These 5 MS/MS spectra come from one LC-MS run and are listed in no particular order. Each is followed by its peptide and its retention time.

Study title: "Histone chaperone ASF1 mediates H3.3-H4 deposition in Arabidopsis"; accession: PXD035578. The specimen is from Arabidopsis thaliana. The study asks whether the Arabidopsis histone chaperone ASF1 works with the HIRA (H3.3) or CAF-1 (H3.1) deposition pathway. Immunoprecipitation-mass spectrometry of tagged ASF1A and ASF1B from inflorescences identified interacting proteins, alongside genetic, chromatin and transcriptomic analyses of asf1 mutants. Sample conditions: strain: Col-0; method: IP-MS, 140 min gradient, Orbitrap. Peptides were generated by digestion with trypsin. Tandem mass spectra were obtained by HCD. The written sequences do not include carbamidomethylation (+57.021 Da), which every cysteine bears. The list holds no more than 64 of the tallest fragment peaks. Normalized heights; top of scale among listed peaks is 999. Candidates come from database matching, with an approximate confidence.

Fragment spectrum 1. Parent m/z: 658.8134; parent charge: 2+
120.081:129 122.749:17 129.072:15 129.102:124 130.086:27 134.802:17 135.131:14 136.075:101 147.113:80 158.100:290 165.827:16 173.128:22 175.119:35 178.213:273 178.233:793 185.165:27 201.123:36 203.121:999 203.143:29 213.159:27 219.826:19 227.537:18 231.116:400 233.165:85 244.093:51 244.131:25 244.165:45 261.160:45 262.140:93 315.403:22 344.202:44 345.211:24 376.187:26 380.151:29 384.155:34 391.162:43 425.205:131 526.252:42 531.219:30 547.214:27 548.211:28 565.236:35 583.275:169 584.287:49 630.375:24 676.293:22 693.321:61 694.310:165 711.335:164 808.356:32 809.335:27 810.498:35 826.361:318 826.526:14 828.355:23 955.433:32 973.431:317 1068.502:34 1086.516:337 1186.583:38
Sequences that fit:
- MVLFDQGTYDK (0.99)
Peak identities: [(120.081, "immonium F"), (129.102, "y1-H2O+"), (130.086, "y1-NH3+"), (136.075, "immonium Y"), (147.113, "y1+"), (185.165, "internal-VL-CO"), (203.121, "a2+"), (213.159, "internal-VL"), (231.116, "b2+"), (233.165, "internal-LF-CO"), (244.093, "internal-DQ"), (244.131, "y2-H2O+"), (261.160, "internal-LF"), (262.140, "y2+"), (344.202, "b3+"), (376.187, "internal-LFD"), (391.162, "internal-FDQ"), (425.205, "y3+"), (526.252, "y4+"), (583.275, "y5+"), (584.287, "y10-H2O++"), (693.321, "y6-H2O+"), (694.310, "y6-NH3+"), (711.335, "y6+"), (808.356, "y7-H2O+"), (809.335, "y7-NH3+"), (826.361, "y7+"), (973.431, "y8+"), (1068.502, "y9-H2O+"), (1086.516, "y9+")]
Recorded at 72.5 min

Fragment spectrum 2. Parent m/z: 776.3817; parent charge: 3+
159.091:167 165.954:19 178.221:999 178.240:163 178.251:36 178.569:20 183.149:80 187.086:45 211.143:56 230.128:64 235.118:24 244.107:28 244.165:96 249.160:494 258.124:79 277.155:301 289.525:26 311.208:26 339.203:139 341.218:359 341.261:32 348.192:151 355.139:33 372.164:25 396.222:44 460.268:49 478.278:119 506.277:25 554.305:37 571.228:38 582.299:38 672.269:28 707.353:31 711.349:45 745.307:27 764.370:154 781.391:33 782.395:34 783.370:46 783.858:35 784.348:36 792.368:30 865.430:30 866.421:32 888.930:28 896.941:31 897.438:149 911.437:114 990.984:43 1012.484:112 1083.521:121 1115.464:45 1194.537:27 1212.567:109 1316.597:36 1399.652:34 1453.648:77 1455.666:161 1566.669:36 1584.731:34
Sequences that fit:
- YIAWPLQGWQ(deam)ATFGGGDHPPK (0.99)
Peak identities: [(159.091, "immonium W"), (183.149, "internal-PL-CO"), (211.143, "internal-PL"), (230.128, "internal-AW-CO"), (235.118, "internal-HP"), (244.107, "internal-GW"), (244.165, "y2+"), (249.160, "a2+"), (258.124, "internal-AW"), (277.155, "b2+"), (339.203, "internal-PLQ"), (341.218, "y3+"), (348.192, "b3+"), (372.164, "internal-QGW"), (396.222, "internal-PLQG"), (460.268, "y4-H2O+"), (478.278, "y4+"), (707.353, "y7+"), (711.349, "internal-PLQGWQ(deam)"), (764.370, "y8+"), (783.858, "y15-NH3++"), (792.368, "y15++"), (897.438, "y17++"), (911.437, "y9+"), (1012.484, "y10+"), (1083.521, "y11+"), (1212.567, "y12+"), (1455.666, "y14+")]
Recorded at 124.7 min

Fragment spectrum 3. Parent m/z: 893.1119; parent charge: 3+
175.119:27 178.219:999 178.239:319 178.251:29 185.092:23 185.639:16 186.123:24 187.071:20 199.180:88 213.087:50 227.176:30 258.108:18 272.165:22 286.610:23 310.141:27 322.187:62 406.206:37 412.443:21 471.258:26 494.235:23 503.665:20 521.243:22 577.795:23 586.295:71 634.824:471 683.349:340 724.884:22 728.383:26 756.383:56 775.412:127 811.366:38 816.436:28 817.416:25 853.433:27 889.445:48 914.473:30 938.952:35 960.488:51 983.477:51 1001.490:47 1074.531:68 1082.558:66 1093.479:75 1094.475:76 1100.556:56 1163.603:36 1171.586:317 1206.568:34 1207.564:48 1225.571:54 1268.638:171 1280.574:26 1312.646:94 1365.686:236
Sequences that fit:
- DAGKVN(deam)GLSASVPDPPPNANPNLEFR (0.95)
Peak identities: [(175.119, "y1+"), (185.092, "internal-PD-CO"), (186.123, "internal-GK"), (187.071, "b2+"), (213.087, "internal-PD"), (310.141, "internal-PDP"), (322.187, "y2+"), (406.206, "internal-PPPN"), (471.258, "b5+"), (494.235, "internal-PPNAN"), (634.824, "y11++"), (683.349, "y12++"), (756.383, "b8+"), (775.412, "y6+"), (889.445, "y7+"), (960.488, "y8+"), (983.477, "b11-H2O+"), (1001.490, "b11+"), (1074.531, "y9+"), (1082.558, "b12-H2O+"), (1100.556, "b12+"), (1171.586, "y10+"), (1268.638, "y11+"), (1312.646, "b14+"), (1365.686, "y12+")]
Recorded at 85.3 min

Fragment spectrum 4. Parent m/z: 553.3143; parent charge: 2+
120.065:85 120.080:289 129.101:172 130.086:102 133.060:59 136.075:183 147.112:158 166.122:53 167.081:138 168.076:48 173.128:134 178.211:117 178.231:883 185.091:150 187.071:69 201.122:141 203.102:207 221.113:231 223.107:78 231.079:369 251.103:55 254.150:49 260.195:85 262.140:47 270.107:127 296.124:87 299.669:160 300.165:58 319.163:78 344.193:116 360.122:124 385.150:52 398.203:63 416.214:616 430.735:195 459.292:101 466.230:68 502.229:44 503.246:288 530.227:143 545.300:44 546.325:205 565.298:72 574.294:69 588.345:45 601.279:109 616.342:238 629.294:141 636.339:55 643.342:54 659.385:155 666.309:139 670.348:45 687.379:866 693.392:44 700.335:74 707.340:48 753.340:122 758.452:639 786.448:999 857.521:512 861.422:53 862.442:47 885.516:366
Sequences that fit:
- RSTVTAAVVTT (0.99)
Peak identities: [(120.065, "y1+"), (203.102, "y2-H2O+"), (221.113, "y2+"), (299.669, "b6-H2O++"), (344.193, "b7++"), (545.300, "b5+"), (588.345, "a6+"), (616.342, "b6+"), (659.385, "a7+"), (670.348, "b7-NH3+"), (687.379, "b7+"), (758.452, "a8+"), (786.448, "b8+"), (857.521, "a9+"), (885.516, "b9+")]
Recorded at 30.3 min

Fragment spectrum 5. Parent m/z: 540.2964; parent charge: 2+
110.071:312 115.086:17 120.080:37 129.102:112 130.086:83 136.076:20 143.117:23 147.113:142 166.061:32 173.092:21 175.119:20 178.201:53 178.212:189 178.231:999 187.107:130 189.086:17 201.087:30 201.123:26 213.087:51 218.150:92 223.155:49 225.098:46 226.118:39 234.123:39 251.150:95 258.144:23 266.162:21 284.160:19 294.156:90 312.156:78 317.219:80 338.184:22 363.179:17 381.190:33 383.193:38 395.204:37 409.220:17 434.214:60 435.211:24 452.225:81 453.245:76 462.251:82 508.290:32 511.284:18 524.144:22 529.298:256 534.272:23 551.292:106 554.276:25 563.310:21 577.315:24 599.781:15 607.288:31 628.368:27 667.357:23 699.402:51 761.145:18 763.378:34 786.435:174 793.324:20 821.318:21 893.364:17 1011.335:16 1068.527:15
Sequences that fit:
- (carb)-LHSAVPDVAK (0.90)
Peak identities: [(110.071, "immonium H"), (129.102, "a1+"), (130.086, "y1-NH3+"), (147.113, "y1+"), (201.123, "y2-NH3+"), (213.087, "internal-PD"), (218.150, "y2+"), (225.098, "internal-HS"), (258.144, "internal-SAV"), (266.162, "a2+"), (294.156, "b2+"), (312.156, "internal-VPD"), (317.219, "y3+"), (363.179, "b3-H2O+"), (381.190, "b3+"), (383.193, "internal-AVPD"), (395.204, "internal-HSAV"), (434.214, "b4-H2O+"), (452.225, "b4+"), (453.245, "y9-H2O++"), (462.251, "y9++"), (511.284, "y5-H2O+"), (529.298, "y5+"), (551.292, "b5+"), (628.368, "y6+"), (699.402, "y7+"), (763.378, "b7+"), (786.435, "y8+")]
Recorded at 49.4 min